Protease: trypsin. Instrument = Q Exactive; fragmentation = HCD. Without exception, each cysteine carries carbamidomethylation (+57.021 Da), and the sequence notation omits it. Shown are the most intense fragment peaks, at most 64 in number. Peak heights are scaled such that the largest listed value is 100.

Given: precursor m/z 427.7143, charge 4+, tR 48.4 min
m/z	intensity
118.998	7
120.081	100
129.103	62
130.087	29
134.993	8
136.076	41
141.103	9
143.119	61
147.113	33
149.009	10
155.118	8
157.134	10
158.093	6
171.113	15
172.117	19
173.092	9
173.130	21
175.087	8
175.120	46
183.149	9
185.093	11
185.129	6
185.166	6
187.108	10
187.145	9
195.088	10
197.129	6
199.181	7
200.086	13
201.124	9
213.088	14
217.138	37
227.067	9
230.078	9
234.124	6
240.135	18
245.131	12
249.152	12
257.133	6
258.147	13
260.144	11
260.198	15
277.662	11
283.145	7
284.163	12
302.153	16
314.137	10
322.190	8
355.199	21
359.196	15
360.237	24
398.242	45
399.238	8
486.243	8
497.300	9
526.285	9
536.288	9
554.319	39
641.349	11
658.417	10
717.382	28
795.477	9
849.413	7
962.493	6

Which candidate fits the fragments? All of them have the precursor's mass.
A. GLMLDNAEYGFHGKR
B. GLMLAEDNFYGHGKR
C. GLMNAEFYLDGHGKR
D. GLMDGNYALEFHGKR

B, GLMLAEDNFYGHGKR. Matched ions (b and y): 6 for A, 10 for B, 8 for C and 6 for D.

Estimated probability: 0.99
Peaks accounted for: {"imm(F)": 120.081, "imm(Y)": 136.076, "a2": 143.119, "y1-NH3": 158.093, "b2": 171.113, "y1": 175.120, "y4^2+": 249.152, "y5^2+": 277.662, "b3": 302.153, "y6^2+": 359.196, "y3": 360.237, "y4": 497.300, "y5": 554.319, "y6": 717.382}
Likely interfering peptide: KEPMPDTLHGEVLLK/4 at m/z 427.49, with y1 147.113, b2 258.147, y2 260.198, b3 355.199, b4 486.243, y6 658.417, y7 795.477